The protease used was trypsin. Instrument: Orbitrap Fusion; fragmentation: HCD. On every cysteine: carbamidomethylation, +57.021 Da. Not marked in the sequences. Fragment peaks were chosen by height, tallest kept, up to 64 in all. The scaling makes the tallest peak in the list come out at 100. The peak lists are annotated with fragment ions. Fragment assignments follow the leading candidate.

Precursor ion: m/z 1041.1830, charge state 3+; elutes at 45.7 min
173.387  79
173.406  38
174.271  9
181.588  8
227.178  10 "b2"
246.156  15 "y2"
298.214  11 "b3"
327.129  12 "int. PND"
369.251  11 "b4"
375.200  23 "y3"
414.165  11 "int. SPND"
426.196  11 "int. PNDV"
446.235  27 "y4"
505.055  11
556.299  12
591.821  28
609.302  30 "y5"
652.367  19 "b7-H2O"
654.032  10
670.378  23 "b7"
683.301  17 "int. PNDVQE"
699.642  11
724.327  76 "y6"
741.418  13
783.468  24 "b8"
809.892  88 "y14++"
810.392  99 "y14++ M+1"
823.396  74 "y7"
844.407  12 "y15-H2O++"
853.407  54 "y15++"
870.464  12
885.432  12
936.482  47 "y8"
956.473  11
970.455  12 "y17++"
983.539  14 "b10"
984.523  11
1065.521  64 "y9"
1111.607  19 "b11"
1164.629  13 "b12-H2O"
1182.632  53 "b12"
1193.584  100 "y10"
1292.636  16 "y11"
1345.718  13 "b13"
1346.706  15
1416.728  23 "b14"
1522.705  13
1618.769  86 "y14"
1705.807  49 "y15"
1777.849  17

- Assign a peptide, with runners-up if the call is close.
  LIAAATEIAEQAYASPNDVQEIVDYAEAR
Match confidence: very high, 99%
Lower-ranked matches: -

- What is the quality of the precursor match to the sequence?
  The calculated value is m/z 1041.1823, and the resulting error is +0.7 ppm.

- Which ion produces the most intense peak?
  The peak at m/z 1193.584 comes from y10, that is, the last 10 residues (QEIVDYAEAR), charge 1+.

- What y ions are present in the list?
  y2, y3, y4, y5, y6, y7, y8, y9, y10, y11, y14, y15 and y17.